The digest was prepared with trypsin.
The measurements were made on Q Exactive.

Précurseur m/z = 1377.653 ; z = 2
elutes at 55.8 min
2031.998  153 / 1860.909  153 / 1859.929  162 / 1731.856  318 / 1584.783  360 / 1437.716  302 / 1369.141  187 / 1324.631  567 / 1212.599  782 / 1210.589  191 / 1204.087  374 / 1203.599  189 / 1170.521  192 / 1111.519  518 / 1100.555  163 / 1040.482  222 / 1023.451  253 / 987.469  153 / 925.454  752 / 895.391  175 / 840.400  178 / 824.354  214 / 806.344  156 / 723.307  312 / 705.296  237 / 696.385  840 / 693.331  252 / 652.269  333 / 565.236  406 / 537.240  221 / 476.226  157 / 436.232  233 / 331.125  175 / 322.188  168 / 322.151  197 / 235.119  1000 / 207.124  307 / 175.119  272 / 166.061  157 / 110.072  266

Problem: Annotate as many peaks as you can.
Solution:
| m/z | ion |
|---|---|
| 235.119 | int PH |
| 696.385 | y5 |
| 1212.599 | y21²⁺ |
| 925.454 | y7 |
| 1324.631 | y11 |
| 1111.519 | y9 |
| 565.236 | b5 |
| 1204.087 | y21-NH3²⁺ |
| 1584.783 | y13 |
| 652.269 | b6 |
| 1731.856 | y14 |
| 723.307 | b7 |
| 207.124 | int PH-CO |
| 1437.716 | y12 |
| 175.119 | y1 |
| 110.072 | imm H |
| 1023.451 | b10 |
| 705.296 | b7-H2O |
| 436.232 | y3 |
| 1040.482 | y8 |
| 537.240 | a5 |
| 824.354 | b8 |
| 322.151 | int PHS |
| 1170.521 | b11 |
| 1210.589 | y10 |
| 1369.141 | p-NH3²⁺ |
| 331.125 | b3 |
| 895.391 | b9 |
| 322.188 | y2 |
| 806.344 | b8-H2O |
| 2031.998 | y17 |

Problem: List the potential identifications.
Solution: TNDPHSATAQFFINVADNDFLNFR (0.99)

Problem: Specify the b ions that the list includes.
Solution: b3, b5, b6, b7, b8, b9, b10 and b11.

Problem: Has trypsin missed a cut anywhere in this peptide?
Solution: No, none.

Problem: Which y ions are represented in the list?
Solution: y1, y2, y3, y5, y7, y8, y9, y10, y11, y12, y13, y14, y17 and y21.